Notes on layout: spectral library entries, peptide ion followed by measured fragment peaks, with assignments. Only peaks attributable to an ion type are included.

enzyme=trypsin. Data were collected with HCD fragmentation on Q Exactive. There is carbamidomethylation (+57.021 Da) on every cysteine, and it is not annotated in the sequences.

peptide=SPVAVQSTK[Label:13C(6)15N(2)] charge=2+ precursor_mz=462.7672
101.0716 ; intensité 21 (immonium Q)
137.1168 ; intensité 84 (y1-H2O)
155.1272 ; intensité 33 (y1)
157.0976 ; intensité 95 (a2)
185.0925 ; intensité 62 (b2)
256.1740 ; intensité 11 (y2)
268.1661 ; intensité 10 (PVA internal)
284.1616 ; intensité 20 (b3)
299.1717 ; intensité 10 (AVQ internal)
343.2072 ; intensité 33 (y3)
355.1986 ; intensité 15 (b4)
419.2509 ; intensité 41 (y8²⁺)
454.2424 ; intensité 12 (y4-NH3)
471.2657 ; intensité 17 (y4)
570.3365 ; intensité 31 (y5)
641.3721 ; intensité 100 (y6)
740.4410 ; intensité 54 (y7)
Confidence in the match: 99%

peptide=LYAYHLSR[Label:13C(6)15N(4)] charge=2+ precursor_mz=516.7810
110.0720 ; intensité 41 (immonium H)
136.0761 ; intensité 100 (immonium Y)
185.1276 ; intensité 34 (y1)
249.1602 ; intensité 44 (a2)
261.6546 ; intensité 23 (y4²⁺)
272.1595 ; intensité 14 (y2)
277.1558 ; intensité 22 (b2)
343.1861 ; intensité 11 (y5²⁺)
348.1931 ; intensité 5 (b3)
378.7066 ; intensité 9 (y6²⁺)
385.2430 ; intensité 14 (y3)
460.2361 ; intensité 11 (y7²⁺)
485.2514 ; intensité 10 (AYHL internal)
522.3089 ; intensité 24 (y4)
685.3682 ; intensité 22 (y5)
756.4037 ; intensité 47 (y6)
919.4651 ; intensité 17 (y7)
Confidence in the match: 99%